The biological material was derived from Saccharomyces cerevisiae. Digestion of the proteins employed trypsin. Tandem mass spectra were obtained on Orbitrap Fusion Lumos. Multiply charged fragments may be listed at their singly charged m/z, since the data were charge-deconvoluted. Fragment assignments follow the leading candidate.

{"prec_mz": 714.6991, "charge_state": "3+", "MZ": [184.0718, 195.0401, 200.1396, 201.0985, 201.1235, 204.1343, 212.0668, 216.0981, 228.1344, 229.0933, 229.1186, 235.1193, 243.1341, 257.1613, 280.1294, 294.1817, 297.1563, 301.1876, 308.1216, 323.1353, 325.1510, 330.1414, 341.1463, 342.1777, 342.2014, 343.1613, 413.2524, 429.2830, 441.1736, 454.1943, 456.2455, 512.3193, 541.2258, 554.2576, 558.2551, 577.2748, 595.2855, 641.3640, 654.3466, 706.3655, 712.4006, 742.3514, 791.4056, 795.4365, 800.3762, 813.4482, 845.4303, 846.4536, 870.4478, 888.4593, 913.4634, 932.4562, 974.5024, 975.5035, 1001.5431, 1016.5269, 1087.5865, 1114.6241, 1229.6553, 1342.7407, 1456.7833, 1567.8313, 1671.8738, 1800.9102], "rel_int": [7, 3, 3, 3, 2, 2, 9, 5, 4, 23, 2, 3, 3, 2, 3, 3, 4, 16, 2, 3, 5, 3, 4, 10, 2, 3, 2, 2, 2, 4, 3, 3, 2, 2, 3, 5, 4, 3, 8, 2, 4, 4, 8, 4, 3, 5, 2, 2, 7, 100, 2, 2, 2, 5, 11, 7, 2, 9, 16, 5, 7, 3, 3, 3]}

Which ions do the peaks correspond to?
internal NI-CO 200.14; a_2 201.10; internal LD-CO 201.12; b_2-NH3 212.07; internal SQ 216.10; internal NI 228.13; b_2 229.09; internal LD 229.12; internal PH 235.12; internal IE 243.13; y_2 294.18; b_3-NH3 325.15; internal SQN 330.14; b_3 342.18; internal LDL 342.20; internal NLD 343.16; b_4-NH3 454.19; internal NLDL 456.25; b_5-NH3 541.23; b_5 558.26; internal PHSSSV 595.29; y_6 654.35; y_7 791.41; y_8-H2O 870.45; y_8 888.46; y_9 1001.54; y_10 1114.62; y_11 1229.66; y_12 1342.74; y_13 1456.78; y_15 1671.87; y_16 1800.91

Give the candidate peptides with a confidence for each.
{"NNIESQNLDLIPHSSSVFK": 0.99}